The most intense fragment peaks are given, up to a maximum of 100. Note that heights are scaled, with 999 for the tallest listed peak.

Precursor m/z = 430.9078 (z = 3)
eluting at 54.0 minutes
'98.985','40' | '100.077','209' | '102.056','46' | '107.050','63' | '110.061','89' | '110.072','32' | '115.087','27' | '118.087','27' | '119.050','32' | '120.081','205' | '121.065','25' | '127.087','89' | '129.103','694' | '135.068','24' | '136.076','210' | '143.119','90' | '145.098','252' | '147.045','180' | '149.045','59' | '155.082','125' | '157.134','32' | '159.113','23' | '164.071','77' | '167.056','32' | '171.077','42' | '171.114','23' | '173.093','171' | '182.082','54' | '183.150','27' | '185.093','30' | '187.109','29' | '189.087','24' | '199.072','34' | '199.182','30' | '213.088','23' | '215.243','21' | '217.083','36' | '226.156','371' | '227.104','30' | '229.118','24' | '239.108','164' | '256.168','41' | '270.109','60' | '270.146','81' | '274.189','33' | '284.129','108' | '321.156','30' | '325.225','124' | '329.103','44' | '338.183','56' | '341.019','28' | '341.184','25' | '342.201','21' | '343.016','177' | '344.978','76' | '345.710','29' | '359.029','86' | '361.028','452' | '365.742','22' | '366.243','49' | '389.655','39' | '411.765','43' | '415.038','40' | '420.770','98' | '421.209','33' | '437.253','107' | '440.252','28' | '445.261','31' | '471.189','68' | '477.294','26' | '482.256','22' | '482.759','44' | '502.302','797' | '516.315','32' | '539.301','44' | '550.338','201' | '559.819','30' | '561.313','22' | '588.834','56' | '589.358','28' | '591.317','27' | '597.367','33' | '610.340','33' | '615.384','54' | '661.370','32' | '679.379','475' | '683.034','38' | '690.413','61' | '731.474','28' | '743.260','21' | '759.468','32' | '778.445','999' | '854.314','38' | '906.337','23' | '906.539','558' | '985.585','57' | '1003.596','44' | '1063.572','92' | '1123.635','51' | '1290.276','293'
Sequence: ATDPKVEIVRY
Confidence: 99%
Mods: none
Monoisotopic mass: 1289.6980 Da
Error: +2.8 ppm
Protein: Protein bassoon (BSN, Q9UPA5)
Interpreted peaks: 182.082 [y1]; 338.183 [y2]; 437.253 [y3]; 550.338 [y4]; 679.379 [y5]; 778.445 [y6]; 906.539 [y7]; 1003.596 [y8]; 502.302 [y8^2]; 559.819 [y9^2]; 610.340 [y10^2]; 173.093 [b2]; 164.071 [y1-H2O]; 321.156 [y2-NH3]; 661.370 [y5-H2O]; 445.261 [y7-NH3^2]; 985.585 [y8-H2O]; 155.082 [b2-H2O]; 270.109 [b3-H2O]; 145.098 [a2]; 185.093 [int(DP-CO)]; 189.087 [int(TD-CO)]; 199.072 [int(TD-H2O)]; 213.088 [int(DP)]; 217.083 [int(TD)]; 226.156 [int(PK)]; 229.118 [int(VE)]; 325.225 [int(PKV)]; 341.184 [int(DPK)]; 342.201 [int(VEI)]; 440.252 [int(DPKV)]; 102.056 [Imm-E]; 136.076 [Imm-Y]

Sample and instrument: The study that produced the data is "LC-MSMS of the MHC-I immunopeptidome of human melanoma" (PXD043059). The sample material stems from Homo sapiens. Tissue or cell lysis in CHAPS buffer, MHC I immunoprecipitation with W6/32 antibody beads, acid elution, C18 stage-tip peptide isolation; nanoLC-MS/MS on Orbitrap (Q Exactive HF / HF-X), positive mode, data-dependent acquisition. Experimental condition: extract: MHC class I immunoprecipitated peptides. Peptides analyzed as is, no protease digest.